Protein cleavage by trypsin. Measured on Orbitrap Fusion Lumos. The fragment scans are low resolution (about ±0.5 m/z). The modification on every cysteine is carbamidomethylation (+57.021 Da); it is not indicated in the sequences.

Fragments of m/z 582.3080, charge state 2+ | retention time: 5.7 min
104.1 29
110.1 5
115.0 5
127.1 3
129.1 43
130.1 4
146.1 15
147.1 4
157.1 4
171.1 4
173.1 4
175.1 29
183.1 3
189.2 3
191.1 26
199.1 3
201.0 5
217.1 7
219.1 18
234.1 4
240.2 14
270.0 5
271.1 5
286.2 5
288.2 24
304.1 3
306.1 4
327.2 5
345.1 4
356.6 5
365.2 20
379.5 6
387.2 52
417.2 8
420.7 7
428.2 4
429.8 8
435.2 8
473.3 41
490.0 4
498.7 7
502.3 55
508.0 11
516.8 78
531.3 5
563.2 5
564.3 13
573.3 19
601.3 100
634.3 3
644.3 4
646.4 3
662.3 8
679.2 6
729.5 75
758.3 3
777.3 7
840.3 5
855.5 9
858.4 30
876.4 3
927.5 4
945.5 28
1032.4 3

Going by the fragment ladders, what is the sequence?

The precursor at m/z 582.3080 with charge 2+ has a neutral mass of 1162.601 Da.

Start at 19.018 (water plus a proton) and follow the y series from the C-terminus:
y1 175.1: +156.1 = R
y2 288.2: +113.1 = L/I
y3 387.2: +99.0 = V
y4 502.3: +115.1 = D
y5 601.3: +99.0 = V
y6 729.5: +128.2 = K/Q
y7 858.4: +128.9 = E
y8 945.5: +87.1 = S
Difference between MH+ and the last y ion: 218.1 = a gap (could be A + F, or A + M(+15.99), or M + S, in either order)

b ions, from the N-terminus, starting at a proton (1.007):
b2 219.1: +218.1 = a gap (could be A + F, or A + M(+15.99), or M + S, in either order)
b3 306.1: +87.0 = S
b4 435.2: +129.1 = E
b5 563.2: +128.0 = K/Q
b6 662.3: +99.1 = V
b7 777.3: +115.0 = D
b8 876.4: +99.1 = V
Last b ion to whole peptide (MH+, less water): 269.2 = a gap (could be L/I + R, in either order)

What the steps support is <218.1>SE(K/Q)VDVLR; they leave the rest open. L stands for leucine or isoleucine, which have the same mass.

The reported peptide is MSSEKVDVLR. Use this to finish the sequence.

MS weighs 218.073, for the gap of 218.1.
Calculated mass 1162.602 Da; observed 1162.601 Da.

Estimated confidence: very high
Peak labels: 175.1 [y1], 288.2 [y2], 387.2 [y3], 502.3 [y4], 601.3 [y5], 729.5 [y6], 365.2 [y6++], 858.4 [y7], 945.5 [y8], 473.3 [y8++], 516.8 [y9++], 219.1 [b2], 306.1 [b3], 435.2 [b4], 563.2 [b5], 662.3 [b6], 777.3 [b7], 876.4 [b8], 157.1 [y1-H2O], 927.5 [y8-H2O], 508.0 [y9-H2O++], 201.0 [b2-H2O], 417.2 [b4-H2O], 644.3 [b6-H2O], 191.1 [a2], 634.3 [a6], 573.3 [precursor-H2O++]